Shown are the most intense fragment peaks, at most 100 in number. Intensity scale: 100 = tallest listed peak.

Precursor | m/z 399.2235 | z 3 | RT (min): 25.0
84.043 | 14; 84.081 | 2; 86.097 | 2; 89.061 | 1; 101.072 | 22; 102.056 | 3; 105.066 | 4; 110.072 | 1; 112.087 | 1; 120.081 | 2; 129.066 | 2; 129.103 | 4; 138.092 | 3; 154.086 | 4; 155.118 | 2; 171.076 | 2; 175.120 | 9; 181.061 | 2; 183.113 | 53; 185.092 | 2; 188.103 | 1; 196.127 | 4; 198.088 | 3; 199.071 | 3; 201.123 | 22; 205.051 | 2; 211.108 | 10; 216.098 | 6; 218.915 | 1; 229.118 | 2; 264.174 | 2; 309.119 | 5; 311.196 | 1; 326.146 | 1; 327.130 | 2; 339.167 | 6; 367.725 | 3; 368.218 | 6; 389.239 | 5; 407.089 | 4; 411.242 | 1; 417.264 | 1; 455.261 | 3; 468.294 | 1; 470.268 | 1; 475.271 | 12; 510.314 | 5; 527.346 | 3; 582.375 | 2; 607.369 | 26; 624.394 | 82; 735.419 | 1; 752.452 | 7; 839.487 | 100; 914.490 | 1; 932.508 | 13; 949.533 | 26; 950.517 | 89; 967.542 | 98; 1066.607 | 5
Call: EVQSQPPRVR, almost certain
Modified residues: none
Monoisotopic mass: 1194.6469 Da
Precursor mass error: +1.5 ppm
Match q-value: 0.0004
Protein match: Ras GTPase-activating protein-binding protein 2 (G3BP2, Q9UN86)
Protein positions: 283-292
Protein's organism: Homo sapiens
Interpreted peaks:
mz,ion
84.043,E-H2O immonium
101.072,Q immonium
102.056,a1
112.087,R-NH3 immonium
175.120,y1
188.103,int(QS-CO)
198.088,int(QS-H2O)
201.123,a2
211.108,b2-H2O
216.098,int(QS)
229.118,b2
264.174,y4^2+
339.167,b3-H2O
368.218,y6-NH3^2+
411.242,y7-H2O^2+
475.271,y8-H2O^2+
510.314,y4-NH3
527.346,y4
607.369,y5-NH3
624.394,y5
735.419,y6-NH3
752.452,y6
839.487,y7
949.533,y8-H2O
950.517,y8-NH3
967.542,y8
1066.607,y9

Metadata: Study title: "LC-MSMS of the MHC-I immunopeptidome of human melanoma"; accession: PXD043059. Sample from Homo sapiens. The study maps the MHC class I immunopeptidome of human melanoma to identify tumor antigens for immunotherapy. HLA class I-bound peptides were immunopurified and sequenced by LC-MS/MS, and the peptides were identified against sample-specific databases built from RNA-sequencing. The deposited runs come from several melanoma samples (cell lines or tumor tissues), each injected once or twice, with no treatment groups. Recorded for this sample: extract: MHC class I immunoprecipitated peptides. No digest: the peptides were measured without adding a protease. Measurements were performed with orbitrap as the instrument.